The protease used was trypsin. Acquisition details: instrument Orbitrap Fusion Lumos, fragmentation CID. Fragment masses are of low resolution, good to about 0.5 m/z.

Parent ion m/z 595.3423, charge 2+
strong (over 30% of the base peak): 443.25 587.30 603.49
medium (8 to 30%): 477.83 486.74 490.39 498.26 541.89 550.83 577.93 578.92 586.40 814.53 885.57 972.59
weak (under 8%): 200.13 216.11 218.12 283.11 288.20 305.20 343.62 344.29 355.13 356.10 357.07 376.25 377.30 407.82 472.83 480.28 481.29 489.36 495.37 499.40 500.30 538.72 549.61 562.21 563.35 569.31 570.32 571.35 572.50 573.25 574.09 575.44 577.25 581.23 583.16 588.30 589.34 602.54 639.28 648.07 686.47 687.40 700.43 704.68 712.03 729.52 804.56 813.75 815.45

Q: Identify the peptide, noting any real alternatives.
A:
1. (tmt)-FLIPNASQA [0.99]

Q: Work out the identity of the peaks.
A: {"200.13": "y2-H2O", "218.12": "y2", "288.20": "y3-NH3", "305.20": "y3", "376.25": "y4", "377.30": "b1", "490.39": "b2", "569.31": "y6-H2O", "570.32": "y6-NH3", "575.44": "a3", "586.40": "parent-H2O^2+", "587.30": "y6", "588.30": "y6 13C", "603.49": "b3", "814.53": "b5", "815.45": "b5 13C", "885.57": "b6", "972.59": "b7"}

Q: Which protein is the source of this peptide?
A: 14-3-3 protein zeta/delta (YWHAZ, P63104), residues 104 to 112.

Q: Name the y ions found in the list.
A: y2, y3, y4 and y6.

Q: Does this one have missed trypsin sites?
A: No site was missed.

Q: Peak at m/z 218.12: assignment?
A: The peak at m/z 218.12 belongs to y2, i.e. the last 2 residues (QA), charge 1+.